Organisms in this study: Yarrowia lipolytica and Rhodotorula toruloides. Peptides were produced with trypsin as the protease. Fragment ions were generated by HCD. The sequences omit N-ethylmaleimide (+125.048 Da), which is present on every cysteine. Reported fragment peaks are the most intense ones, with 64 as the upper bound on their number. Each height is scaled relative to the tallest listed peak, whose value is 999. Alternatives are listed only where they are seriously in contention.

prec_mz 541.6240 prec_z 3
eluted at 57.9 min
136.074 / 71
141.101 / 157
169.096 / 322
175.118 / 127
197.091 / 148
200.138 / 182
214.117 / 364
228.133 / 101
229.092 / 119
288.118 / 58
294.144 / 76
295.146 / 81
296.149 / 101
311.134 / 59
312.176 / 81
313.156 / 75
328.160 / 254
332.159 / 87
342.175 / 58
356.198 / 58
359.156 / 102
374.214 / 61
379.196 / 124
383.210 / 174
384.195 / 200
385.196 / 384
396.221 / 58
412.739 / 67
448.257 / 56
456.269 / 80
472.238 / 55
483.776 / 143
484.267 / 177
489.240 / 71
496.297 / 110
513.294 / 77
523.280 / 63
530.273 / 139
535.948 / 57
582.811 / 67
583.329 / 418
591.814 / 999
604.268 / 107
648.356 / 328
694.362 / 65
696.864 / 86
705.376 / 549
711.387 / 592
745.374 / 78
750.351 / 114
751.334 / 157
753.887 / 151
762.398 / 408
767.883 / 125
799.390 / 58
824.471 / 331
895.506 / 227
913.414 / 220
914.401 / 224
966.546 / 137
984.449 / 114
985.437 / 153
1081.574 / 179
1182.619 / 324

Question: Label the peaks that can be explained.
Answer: 175.118 (y1 +R), 312.176 (y2 +H), 383.210 (y3 +A), 496.297 (y4 +L), 583.329 (y5 +S), 711.387 (y6 +Q), 356.198 (y6^2+), 824.471 (y7 +I), 412.739 (y7^2+), 895.506 (y8 +A), 448.257 (y8^2+), 966.546 (y9 +A), 483.776 (y9^2+), 1081.574 (y10 +D), 1182.619 (y11 +T), 591.814 (y11^2+), 648.356 (y12^2+ +I), 705.376 (y13^2+ +N), 762.398 (y14^2+ +N), 214.117 (b2 +VN), 328.160 (b3 +N), 799.390 (b8), 295.146 (y2-NH3), 694.362 (y6-NH3), 582.811 (y11-H2O^2+), 696.864 (y13-NH3^2+), 753.887 (y14-NH3^2+), 197.091 (b2-NH3), 311.134 (b3-NH3), 535.948 (prec-NH3^3+), 200.138 (NI-CO internal), 228.133 (NI internal), 229.092 (NN internal), 288.118 (TDA internal), 342.175 (NNI internal), 359.156 (TDAA internal)

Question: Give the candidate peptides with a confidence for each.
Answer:
1) VNNITDAAIQSLAHR [near certain]

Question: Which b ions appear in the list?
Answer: b2, b3 and b8.

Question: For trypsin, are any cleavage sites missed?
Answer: Missed sites: 0.

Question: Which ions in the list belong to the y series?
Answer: y1, y2, y3, y4, y5, y6, y7, y8, y9, y10, y11, y12, y13 and y14.